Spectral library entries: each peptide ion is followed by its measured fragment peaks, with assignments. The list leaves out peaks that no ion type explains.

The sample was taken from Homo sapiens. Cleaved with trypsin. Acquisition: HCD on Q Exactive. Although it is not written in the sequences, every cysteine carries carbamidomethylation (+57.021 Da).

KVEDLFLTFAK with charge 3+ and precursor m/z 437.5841
101.108 17 a_1
120.081 999 immonium F
129.103 232 y_1-H2O
130.087 76 y_1-NH3
147.113 136 y_1
187.144 17 int LT-CO
197.130 22 int LT-H2O
200.140 24 y_2-H2O
200.176 32 a_2
201.124 32 y_2-NH3
215.139 28 int LT
218.150 197 y_2
221.129 128 int TF-CO
228.172 10 b_2
233.165 27 int LF-CO
245.078 27 int ED
249.123 64 int TF
261.161 20 int LF
320.161 21 int TFA
339.203 23 b_3-H2O
344.146 32 int VED
357.213 52 b_3
358.161 25 int EDL
365.219 91 y_3
454.231 18 b_4-H2O
466.268 107 y_4
472.241 69 b_4
557.326 36 a_5
561.338 10 y_5-H2O
579.351 59 y_5
585.323 56 b_5
732.393 18 b_6
ID confidence: 0.99

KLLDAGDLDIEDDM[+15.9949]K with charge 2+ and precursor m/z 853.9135
129.103 999 y_1-H2O
130.086 97 y_1-NH3
147.113 180 y_1
214.191 59 a_2
224.176 84 b_2-H2O
230.151 184 y_2-CH4SO
242.186 103 b_2
294.149 334 y_2
337.260 165 b_3-H2O
345.177 80 y_3-CH4SO
355.272 77 b_3
409.172 68 y_3
460.205 165 y_4-CH4SO
470.299 103 b_4
524.203 73 y_4
589.245 172 y_5-CH4SO
713.386 169 b_7
766.319 62 y_6
826.462 67 b_8
941.488 252 b_9
1102.495 188 y_10-CH4SO
1173.535 200 y_11-CH4SO
1288.549 170 y_12-CH4SO
ID confidence: 0.99